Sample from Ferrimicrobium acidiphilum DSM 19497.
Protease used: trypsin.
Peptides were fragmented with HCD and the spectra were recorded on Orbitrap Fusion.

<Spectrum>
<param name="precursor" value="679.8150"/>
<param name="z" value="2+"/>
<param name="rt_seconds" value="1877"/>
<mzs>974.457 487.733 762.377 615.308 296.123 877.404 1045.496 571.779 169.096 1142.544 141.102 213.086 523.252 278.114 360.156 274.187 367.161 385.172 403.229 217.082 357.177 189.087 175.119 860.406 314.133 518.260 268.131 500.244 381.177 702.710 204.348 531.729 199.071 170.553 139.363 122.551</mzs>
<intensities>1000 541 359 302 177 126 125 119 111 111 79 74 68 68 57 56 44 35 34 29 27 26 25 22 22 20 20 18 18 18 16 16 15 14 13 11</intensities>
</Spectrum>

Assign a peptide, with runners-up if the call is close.
1) ESPAPDFPDEVR, 99%

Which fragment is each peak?
141.102 → PA-CO internal
169.096 → PA internal
175.119 → y1
189.087 → a2
199.071 → b2-H2O
213.086 → PD internal
217.082 → b2
274.187 → y2
296.123 → b3-H2O
314.133 → b3
357.177 → a4
360.156 → PDF internal
367.161 → b4-H2O
381.177 → PAPD internal
385.172 → b4
403.229 → y3
487.733 → y8^2
500.244 → y4-H2O
518.260 → y4
523.252 → y9^2
571.779 → y10^2
615.308 → y5
762.377 → y6
877.404 → y7
974.457 → y8
1045.496 → y9
1142.544 → y10

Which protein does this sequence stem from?
biotin carboxylase (accA1, A0A0D8FYI1), residues 241 to 252.

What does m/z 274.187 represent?
Ion: y2. m/z: 274.187. Corresponds to the last 2 residues (VR), charge 1+.

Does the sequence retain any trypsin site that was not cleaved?
The peptide contains none.